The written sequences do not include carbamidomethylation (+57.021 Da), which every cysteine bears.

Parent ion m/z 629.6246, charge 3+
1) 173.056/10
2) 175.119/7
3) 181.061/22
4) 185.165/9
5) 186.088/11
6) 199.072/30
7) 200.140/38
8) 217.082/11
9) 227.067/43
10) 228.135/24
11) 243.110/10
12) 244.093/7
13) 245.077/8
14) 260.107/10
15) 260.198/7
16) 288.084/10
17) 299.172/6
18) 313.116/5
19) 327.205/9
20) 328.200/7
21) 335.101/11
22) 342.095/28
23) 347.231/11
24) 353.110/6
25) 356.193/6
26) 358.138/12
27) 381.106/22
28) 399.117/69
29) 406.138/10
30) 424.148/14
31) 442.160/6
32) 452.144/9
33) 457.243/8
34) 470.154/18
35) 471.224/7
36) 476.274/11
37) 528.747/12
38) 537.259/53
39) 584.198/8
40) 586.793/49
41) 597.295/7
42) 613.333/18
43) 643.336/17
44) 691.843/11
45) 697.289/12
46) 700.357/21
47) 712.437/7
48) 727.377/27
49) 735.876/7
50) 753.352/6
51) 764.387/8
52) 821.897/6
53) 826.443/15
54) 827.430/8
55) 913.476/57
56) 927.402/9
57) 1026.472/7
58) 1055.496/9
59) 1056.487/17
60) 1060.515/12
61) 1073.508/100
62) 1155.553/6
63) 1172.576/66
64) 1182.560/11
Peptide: EDDGANIVCSVNHESLK
Certainty: almost certain
Modifications: only the fixed ones; Chemical formula: C76H123N23O31S; Theoretical neutral mass: 1885.8476 Da; Bond coverage: 14 of 16; Protein match: Cell adhesion molecule 3 (Cadm3, Q99N28); Order not shown by the fragments: E1-D2, L16-K17
Ion assignments: y9 (1073.508), b4-H2O (399.117), y10 (1172.576), y8 (913.476), y9 2+ (537.259), y10 2+ (586.793), b2-H2O (227.067), internal-NI-CO (200.140), b3-H2O (342.095), y6 (727.377), internal-NI (228.135), y12 2+ (700.357), b5-H2O (470.154), y5 (613.333), y9-NH3 (1056.487), y11 2+ (643.336), y7 (826.443), y9-NH3 2+ (528.747), internal-DGAN (358.138), y3 (347.231), y12-NH3 2+ (691.843), y4 (476.274), a2 (217.082), internal-AN (186.088), internal-GAN (243.110), internal-DDG (288.084), internal-VC (260.107), internal-DG (173.056), internal-NIV (327.205), y9-H2O (1055.496), y8 2+ (457.243), b6-H2O (584.198), y14 2+ (764.387), b2 (245.077), y13 2+ (735.876), internal-DGA (244.093), y2 (260.198), internal-GANI (356.193), internal-ANI (299.172), y15 2+ (821.897), y10-NH3 (1155.553)

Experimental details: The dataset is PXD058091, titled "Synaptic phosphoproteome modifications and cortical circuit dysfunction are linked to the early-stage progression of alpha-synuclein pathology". Origin (species): Mus musculus. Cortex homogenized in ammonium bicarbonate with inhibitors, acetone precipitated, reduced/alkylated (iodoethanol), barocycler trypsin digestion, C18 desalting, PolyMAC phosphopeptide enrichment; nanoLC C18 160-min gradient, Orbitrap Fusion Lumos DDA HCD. Sample conditions: strain: C57; material: sensorimotor cortex homogenate; treatment: monomeric alpha-synuclein (control); time: 3 months post-injection; extract: phosphopeptide enrichment (PolyMAC). The peptides result from digestion with trypsin. MS instrument: Orbitrap Fusion Lumos | fragmentation: HCD.